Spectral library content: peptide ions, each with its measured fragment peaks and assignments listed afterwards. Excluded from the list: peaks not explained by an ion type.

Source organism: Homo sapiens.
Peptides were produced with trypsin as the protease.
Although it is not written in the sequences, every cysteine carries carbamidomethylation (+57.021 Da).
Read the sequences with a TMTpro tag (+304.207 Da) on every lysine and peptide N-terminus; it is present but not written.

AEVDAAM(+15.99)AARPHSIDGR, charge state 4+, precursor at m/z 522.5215
102.055  7 "imm. E"
110.072  9 "imm. H"
112.087  6 "imm. R-NH3"
115.087  8 "internal-AA-CO"
143.082  4 "internal-AA"
158.092  6 "y1-NH3"
175.119  10 "y1"
187.072  6 "internal-DA"
215.103  9 "internal-VD"
215.114  6 "y2-NH3"
219.080  3 "internal-AM(+15.99)"
232.141  100 "y2"
235.119  5 "internal-PH"
258.109  3 "internal-DAA"
299.183  4 "internal-AAR"
305.215  9 "intact tag"
348.257  5 "a1"
376.252  36 "b1"
477.300  9 "a2"
504.771  9 "y9++"
505.295  82 "b2"
547.284  9 "y5"
576.368  3 "a3"
604.363  17 "b3"
701.384  3 "b4-H2O"
719.390  55 "b4"
781.396  26 "y7"
790.428  13 "b5"
861.465  4 "b6"
1079.571  29 "y10"
1162.608  34 "y11-CH4SO"
1226.606  8 "y11"
1233.645  26 "y12-CH4SO"
1297.643  4 "y12"
1304.684  15 "y13-CH4SO"
1419.710  13 "y14-CH4SO"
Est. probability: 0.99